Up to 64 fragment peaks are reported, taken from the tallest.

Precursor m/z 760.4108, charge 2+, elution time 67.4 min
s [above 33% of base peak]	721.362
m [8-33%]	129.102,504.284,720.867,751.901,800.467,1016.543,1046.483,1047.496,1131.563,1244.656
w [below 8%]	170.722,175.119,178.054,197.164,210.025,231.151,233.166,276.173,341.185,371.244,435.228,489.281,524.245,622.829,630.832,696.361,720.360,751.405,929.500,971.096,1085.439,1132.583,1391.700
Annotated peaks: 175.119: y1; 276.173: b2; 371.244: b3-H2O; 489.281: y4; 504.284: b4; 622.829: y11²⁺; 696.361: y12²⁺; 720.360: b6; 751.405: precursor-H2O²⁺; 751.901: precursor-NH3²⁺; 800.467: y7; 929.500: y8; 1016.543: y9; 1131.563: y10; 1244.656: y11; 1391.700: y12
Likeliest peptide: KFLDSEPTIGKER (99%)
Modified residues: none
Formula: C67H110N18O22
Calculated mass: 1518.8042 Da
Precursor mass error: +1.9 ppm
Share of listed intensity explained: 43%
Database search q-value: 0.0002
Taxon: Saccharomyces cerevisiae
Residues whose order the peaks leave open: P7-I9, G10-E12

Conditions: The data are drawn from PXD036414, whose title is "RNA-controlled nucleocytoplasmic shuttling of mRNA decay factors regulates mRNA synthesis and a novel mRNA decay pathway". This one is from Saccharomyces cerevisiae. Recorded for this sample: treatment: anti-FLAG pull-down (bait Xrn1-FLAG); extract: SDS-PAGE in-gel tryptic digest. Digestion of the proteins employed trypsin. Note that the data were acquired on Q Exactive with HCD fragmentation.